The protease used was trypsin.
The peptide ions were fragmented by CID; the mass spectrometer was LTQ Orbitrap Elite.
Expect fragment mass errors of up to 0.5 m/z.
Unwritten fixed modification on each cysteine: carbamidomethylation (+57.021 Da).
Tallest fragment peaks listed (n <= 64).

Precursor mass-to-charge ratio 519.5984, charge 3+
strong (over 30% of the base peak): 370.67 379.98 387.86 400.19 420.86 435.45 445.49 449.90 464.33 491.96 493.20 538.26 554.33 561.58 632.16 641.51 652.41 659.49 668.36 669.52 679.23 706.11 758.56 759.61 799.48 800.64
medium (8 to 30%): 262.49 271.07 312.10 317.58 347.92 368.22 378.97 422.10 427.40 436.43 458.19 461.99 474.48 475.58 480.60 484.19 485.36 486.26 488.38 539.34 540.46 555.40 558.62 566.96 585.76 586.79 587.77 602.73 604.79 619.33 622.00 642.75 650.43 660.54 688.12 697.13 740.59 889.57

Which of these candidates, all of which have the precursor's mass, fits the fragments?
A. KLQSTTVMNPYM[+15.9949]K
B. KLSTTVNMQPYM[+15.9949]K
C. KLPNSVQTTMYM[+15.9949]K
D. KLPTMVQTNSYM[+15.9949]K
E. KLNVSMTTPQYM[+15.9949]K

A, KLQSTTVMNPYM[+15.9949]K.

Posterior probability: 0.95
Marked peaks: 799.48 y6, 758.56 b7, 668.36 y5, 400.19 y6 2+, 706.11 b12 2+, 554.33 y4, 759.61 b7 iso1, 449.90 y7 2+, 669.52 y5 iso1, 800.64 y6 iso1, 445.49 b8 2+, 659.49 b6, 379.98 b7 2+, 889.57 b8, 650.43 y5-H2O, 555.40 y4 iso1, 697.13 b12-H2O 2+